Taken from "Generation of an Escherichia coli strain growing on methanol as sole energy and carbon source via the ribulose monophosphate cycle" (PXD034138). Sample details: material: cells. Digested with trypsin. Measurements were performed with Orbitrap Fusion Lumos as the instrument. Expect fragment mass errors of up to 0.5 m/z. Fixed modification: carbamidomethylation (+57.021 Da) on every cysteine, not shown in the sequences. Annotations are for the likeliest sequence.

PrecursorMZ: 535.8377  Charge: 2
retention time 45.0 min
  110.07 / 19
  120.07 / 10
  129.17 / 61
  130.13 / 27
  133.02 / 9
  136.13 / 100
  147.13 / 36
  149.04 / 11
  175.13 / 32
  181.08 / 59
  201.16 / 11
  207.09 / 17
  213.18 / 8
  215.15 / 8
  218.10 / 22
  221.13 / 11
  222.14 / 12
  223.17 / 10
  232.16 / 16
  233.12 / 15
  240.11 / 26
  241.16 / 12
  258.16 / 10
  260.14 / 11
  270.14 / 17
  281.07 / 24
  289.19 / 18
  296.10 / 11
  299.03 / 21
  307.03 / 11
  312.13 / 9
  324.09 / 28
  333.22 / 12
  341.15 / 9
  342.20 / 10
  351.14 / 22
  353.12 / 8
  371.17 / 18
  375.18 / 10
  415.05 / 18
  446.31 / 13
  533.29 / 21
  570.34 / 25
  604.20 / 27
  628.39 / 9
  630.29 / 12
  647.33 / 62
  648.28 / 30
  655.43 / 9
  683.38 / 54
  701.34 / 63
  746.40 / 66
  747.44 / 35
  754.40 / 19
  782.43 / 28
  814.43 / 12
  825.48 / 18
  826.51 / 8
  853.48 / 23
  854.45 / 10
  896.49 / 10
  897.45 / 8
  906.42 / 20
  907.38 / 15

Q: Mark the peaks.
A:
y1	147.13
y2	218.10
y3	289.19
b3	341.15
b5	570.34
b6	683.38
b7	782.43
b8	853.48
y4-NH3	371.17
b3-NH3	324.09
b9-H2O	906.42
a1	129.17
a6	655.43
y8-H2O or a8	825.48
y9-H2O or a9	896.49
b8 isotope	854.45
b9-H2O isotope	907.38

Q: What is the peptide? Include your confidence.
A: RALQTLVAAK
Est. probability: 0.99

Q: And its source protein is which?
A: Acetolactate synthase isozyme 3 large subunit (ilvI, P00893), residues 198 to 207.

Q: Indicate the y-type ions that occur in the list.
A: y1, y2 and y3.

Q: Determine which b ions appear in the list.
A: b3, b5, b6, b7 and b8.